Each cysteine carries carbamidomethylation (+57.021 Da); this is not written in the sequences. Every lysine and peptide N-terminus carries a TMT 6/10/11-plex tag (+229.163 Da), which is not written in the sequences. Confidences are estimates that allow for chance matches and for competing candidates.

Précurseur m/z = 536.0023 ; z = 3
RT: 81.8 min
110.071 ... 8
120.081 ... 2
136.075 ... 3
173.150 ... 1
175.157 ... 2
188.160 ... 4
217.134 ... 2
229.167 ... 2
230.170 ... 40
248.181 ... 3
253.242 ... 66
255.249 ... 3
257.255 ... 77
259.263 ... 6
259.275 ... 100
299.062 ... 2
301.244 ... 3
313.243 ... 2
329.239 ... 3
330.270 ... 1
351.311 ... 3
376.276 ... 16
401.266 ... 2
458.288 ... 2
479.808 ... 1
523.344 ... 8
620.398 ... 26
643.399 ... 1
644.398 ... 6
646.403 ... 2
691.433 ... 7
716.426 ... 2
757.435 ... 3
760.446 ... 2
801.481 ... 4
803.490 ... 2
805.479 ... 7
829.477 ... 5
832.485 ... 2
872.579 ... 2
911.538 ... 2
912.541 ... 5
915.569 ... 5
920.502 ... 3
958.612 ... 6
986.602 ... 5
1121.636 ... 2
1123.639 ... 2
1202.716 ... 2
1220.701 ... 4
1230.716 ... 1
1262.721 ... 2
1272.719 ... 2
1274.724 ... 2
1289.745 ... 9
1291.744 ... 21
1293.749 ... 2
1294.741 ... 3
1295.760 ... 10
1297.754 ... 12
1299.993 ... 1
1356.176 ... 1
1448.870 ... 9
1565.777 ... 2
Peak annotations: 120.08 = imm. F | 230.17 = tag ion | 301.24 = a1 | 329.24 = b1 | 376.28 = y1 | 401.27 = b3^2 | 458.29 = b4^2 | 523.34 = y2 | 620.40 = y3 | 691.43 = y4 | 805.48 = y5 | 915.57 = b4 | 920.50 = y6 | 958.61 = a5 | 986.60 = b5 | 1230.72 = b7
Assignment: VKDNAPFK
Match confidence: high, 99%
Precursor error: -0.5 ppm | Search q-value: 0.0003 | Taxon: Mytilus galloprovincialis | Precursor neutral mass: 1604.985 Da | Residues the ladder does not order: none

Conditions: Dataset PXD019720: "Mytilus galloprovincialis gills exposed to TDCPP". Source organism: Mytilus galloprovincialis. Sample conditions: run type: fraction series; material: gills; mixed conditions: control, solvent control (acetone) and TDCPP 10 µg/L at 7 and 28 days; extract: high pH reversed-phase peptide fraction; fraction: fraction 6. Digestion protease: trypsin. Spectra were acquired on LTQ Orbitrap Elite.